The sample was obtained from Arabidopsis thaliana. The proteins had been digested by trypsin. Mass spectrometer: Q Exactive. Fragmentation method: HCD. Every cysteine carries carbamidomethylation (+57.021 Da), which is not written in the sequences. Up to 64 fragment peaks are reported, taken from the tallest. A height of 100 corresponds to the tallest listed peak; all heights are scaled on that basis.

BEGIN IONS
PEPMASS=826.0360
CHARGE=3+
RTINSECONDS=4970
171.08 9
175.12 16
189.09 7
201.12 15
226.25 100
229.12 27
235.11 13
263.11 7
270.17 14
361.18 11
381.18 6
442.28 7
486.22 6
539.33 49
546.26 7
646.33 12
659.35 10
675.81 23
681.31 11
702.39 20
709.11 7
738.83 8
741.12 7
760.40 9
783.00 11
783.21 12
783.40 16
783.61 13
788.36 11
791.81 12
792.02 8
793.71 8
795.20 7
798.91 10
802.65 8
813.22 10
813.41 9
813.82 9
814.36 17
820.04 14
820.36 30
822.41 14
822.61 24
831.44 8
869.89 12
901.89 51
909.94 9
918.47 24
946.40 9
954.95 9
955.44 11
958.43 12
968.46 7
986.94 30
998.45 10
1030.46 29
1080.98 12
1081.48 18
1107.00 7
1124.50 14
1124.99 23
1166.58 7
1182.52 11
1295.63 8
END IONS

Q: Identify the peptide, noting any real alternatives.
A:
  LDSTSGLYYDCSAHM[Oxidation]IWVGER - secure

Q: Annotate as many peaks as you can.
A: 175.12 -> y1 | 201.12 -> a2 | 229.12 -> b2 | 361.18 -> y3 | 486.22 -> b5-H2O | 646.33 -> y5 | 681.31 -> y11(2+) | 738.83 -> y12(2+) | 788.36 -> y13-CH4SO(2+) | 820.04 -> precursor-H2O(3+) | 820.36 -> y13(2+) | 869.89 -> y14-CH4SO(2+) | 901.89 -> y14(2+) | 958.43 -> y15(2+) | 986.94 -> y16(2+) | 998.45 -> y17-CH4SO(2+) | 1030.46 -> y17(2+) | 1080.98 -> y18(2+) | 1081.48 -> y18(2+) 13C | 1124.50 -> y19(2+) | 1124.99 -> y19(2+) 13C